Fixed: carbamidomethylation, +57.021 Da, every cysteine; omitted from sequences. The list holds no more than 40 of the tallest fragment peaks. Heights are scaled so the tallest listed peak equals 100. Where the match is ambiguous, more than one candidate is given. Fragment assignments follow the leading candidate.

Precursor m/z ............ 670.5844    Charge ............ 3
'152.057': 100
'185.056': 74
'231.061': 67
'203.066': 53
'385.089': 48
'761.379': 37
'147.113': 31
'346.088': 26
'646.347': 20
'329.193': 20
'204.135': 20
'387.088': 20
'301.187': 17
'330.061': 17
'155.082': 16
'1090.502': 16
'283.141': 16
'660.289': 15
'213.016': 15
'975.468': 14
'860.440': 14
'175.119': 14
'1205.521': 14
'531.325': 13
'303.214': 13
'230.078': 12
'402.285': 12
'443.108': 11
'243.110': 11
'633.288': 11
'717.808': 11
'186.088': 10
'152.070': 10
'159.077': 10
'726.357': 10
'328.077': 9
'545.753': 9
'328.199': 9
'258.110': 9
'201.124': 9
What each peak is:
147.113  y1
303.214  y2
402.285  y3
531.325  y4
646.347  y5
761.379  y6
860.440  y7
975.468  y8
1090.502  y9
545.753  y9²⁺
1205.521  y10
660.289  y11²⁺
717.808  y12²⁺
231.061  b2
346.088  b3
328.077  b3-H2O
443.108  b4-H2O
203.066  a2
230.078  int(DN)
First choice: DDDDDDNDDDVDDEVRK
Probability correct: 0.99
Mods: none
Molecular formula: C75H112N22O43
Theoretical neutral mass: 2008.7254 Da
Mass error: +3.0 ppm
Bond coverage: 14 of 16
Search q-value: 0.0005
Protein's organism: Caenorhabditis elegans
Precursor neutral mass: 2008.731 Da

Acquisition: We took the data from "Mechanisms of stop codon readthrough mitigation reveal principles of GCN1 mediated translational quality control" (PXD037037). The study covers Caenorhabditis elegans and Homo sapiens. The peptides come from proteins digested with trypsin. Note that the data were acquired on Q Exactive HF with HCD fragmentation.